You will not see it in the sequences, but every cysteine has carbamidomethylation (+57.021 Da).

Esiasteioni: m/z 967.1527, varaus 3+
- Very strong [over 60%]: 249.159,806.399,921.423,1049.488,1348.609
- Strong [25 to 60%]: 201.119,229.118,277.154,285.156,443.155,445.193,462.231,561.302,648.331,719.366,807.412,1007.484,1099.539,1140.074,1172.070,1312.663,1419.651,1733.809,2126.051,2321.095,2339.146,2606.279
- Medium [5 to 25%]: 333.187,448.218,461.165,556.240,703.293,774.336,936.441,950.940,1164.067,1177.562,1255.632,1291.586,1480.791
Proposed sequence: YLNGLIELIHSNLAGNQQDSASVEASR
Confidence: 99%
PTMs: none | Elemental formula: C123H199N37O44 | Theoretical neutral mass: 2898.4472 Da | Share of listed intensity explained: 60% | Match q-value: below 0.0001 | Species: Sordaria macrospora | Observed mass: 2898.436 Da | Residues the ladder does not order: Y1-L2, N3-G4, I6-H10, S11-L13, N16-Q17, A25-R27
Fragment ions:
229.118  internal VE
249.159  a2+
277.154  b2+
285.156  internal LNG
333.187  y3+
448.218  b4+
462.231  y4+
561.302  b5+
648.331  y6+
719.366  y7+
806.399  y8+
921.423  y9+
1049.488  y10+
1291.586  y12+
1348.609  y13+
1419.651  y14+
1733.809  y17+
2339.146  b22+
2606.279  y25-NH3+

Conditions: Derived from Sordaria macrospora. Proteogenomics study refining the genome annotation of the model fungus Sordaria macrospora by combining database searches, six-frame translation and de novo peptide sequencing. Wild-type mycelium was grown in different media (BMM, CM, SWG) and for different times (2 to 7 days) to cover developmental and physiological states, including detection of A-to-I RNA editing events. Experimental condition: strain: R19027 (wild type); genotype: wild type; genome: PRJNA391581; material: mycelium; time: 7 days; medium: BMM liquid medium; method: trypsin digestion, pH 8. Protease used: trypsin.